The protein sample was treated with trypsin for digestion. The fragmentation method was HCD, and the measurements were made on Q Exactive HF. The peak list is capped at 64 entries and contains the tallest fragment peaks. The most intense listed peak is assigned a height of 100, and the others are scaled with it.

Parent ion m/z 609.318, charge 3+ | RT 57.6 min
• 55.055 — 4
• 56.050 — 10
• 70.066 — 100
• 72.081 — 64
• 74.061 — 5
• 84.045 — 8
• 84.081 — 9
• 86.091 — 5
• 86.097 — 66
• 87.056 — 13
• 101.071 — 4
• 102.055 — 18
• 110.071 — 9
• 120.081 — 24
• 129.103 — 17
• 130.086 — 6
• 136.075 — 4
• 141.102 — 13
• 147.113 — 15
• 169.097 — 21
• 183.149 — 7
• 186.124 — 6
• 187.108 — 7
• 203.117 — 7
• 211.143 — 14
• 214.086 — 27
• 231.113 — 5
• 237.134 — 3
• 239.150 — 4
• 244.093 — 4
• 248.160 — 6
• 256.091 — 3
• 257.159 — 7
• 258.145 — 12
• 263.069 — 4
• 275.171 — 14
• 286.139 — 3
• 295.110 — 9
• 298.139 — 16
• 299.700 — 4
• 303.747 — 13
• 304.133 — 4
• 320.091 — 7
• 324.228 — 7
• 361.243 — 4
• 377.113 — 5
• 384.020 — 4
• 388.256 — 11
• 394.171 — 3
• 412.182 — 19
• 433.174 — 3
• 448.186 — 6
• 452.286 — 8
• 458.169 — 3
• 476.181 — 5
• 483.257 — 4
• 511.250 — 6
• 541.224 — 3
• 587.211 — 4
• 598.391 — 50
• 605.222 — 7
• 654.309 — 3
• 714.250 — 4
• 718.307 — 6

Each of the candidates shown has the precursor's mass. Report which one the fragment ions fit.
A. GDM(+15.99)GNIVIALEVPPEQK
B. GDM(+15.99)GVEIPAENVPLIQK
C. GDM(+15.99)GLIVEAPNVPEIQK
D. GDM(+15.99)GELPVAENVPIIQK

B

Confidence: 99%
Peaks accounted for:
immonium P: 70.066
immonium V: 72.081
y1++: 74.061
immonium E-H2O: 84.045
immonium K-NH3: 84.081
immonium L/I: 86.097
immonium N: 87.056
immonium Q: 101.071
immonium E: 102.055
y1-H2O: 129.103
y1-NH3: 130.086
internal PA-CO: 141.102
y1: 147.113
internal PA: 169.097
internal IP-CO: 183.149
internal IP: 211.143
internal EN: 244.093
b3-CH4SO: 256.091
y2-H2O: 257.159
y2-NH3: 258.145
internal DM(+15.99): 263.069
y2: 275.171
internal GVE: 286.139
internal PAE: 298.139
y5++: 299.700
internal M(+15.99)GV: 304.133
b3: 320.091
internal PLI: 324.228
b4: 377.113
y3: 388.256
b5-CH4SO: 412.182
internal M(+15.99)GVE: 433.174
a5: 448.186
internal PLIQ: 452.286
b5-H2O: 458.169
b5: 476.181
internal PAENV: 511.250
b6-CH4SO: 541.224
b6-H2O: 587.211
y5: 598.391
b6: 605.222
b7-CH4SO: 654.309
b7: 718.307